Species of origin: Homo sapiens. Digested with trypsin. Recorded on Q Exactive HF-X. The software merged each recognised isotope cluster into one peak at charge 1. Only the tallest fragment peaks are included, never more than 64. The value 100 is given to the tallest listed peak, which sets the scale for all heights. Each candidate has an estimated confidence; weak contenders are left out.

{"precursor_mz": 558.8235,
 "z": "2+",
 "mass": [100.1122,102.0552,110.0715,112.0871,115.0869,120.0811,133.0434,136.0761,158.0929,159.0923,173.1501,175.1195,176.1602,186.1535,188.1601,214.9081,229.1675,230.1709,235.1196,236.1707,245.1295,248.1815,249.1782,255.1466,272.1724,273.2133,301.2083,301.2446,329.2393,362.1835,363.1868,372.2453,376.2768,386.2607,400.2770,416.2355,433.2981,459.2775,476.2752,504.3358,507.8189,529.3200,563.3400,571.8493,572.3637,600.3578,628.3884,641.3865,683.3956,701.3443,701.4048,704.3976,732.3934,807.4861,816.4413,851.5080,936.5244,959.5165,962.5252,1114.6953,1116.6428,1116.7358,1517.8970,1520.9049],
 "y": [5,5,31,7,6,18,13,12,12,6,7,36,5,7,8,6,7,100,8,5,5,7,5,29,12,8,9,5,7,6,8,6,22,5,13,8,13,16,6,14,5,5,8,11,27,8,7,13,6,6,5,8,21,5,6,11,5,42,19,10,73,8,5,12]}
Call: [+229.1629]-AASLC[+57.0215]LPR
Est. probability: 99%
Mods: a TMT 6/10/11-plex tag on the N-terminus and carbamidomethylation on C5 | Calculated monoisotopic mass: 1115.6324 Da | Error: +0.0 ppm | Explained intensity: 46% | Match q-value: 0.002 | Protein's organism: Homo sapiens | Precursor neutral mass: 1115.632 Da | Stretches of unproven order: none
Assigned peaks: 112.0871 [immonium R-17], 133.0434 [immonium C(cam)], 158.0929 [y1-17], 175.1195 [y1], 230.1709 [tag ion], 255.1466 [y2-17], 272.1724 [y2], 273.2133 [a1], 301.2083 [b1], 372.2453 [b2], 459.2775 [b3], 572.3637 [b4], 704.3976 [a5], 732.3934 [b5], 816.4413 [y7], 1116.6428 [p]